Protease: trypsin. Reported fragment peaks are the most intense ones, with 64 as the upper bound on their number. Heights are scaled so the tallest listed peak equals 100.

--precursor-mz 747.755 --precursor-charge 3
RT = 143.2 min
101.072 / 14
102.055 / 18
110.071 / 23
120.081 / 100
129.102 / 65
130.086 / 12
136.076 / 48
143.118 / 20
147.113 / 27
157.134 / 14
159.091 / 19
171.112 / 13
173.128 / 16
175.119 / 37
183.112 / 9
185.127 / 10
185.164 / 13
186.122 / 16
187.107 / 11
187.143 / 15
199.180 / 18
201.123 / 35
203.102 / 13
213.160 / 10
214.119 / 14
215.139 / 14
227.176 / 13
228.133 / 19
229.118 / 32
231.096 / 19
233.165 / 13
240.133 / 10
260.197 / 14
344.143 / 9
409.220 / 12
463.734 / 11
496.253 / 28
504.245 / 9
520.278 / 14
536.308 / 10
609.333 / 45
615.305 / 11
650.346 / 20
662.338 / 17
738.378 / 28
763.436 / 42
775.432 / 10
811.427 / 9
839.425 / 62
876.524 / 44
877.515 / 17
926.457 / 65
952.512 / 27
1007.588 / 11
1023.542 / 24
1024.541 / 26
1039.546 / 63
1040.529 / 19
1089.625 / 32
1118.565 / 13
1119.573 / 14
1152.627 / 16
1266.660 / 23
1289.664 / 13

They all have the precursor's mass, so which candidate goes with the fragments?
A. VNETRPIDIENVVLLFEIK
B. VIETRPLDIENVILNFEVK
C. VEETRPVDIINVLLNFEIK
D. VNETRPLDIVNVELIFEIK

Candidate C: VEETRPVDIINVLLNFEIK.

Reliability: 0.99
Fragment annotation: 102.055 imm. E | 120.081 imm. F | 129.102 y1-H2O | 130.086 y1-NH3 | 147.113 y1 | 201.123 a2 | 229.118 b2 | 260.197 y2 | 463.734 b8 2+ | 504.245 int LNFE | 520.278 b9 2+ | 536.308 y4 | 615.305 b5 | 650.346 y5 | 763.436 y6 | 811.427 b7 | 876.524 y7 | 926.457 b8 | 1039.546 b9 | 1089.625 y9 | 1152.627 b10 | 1266.660 b11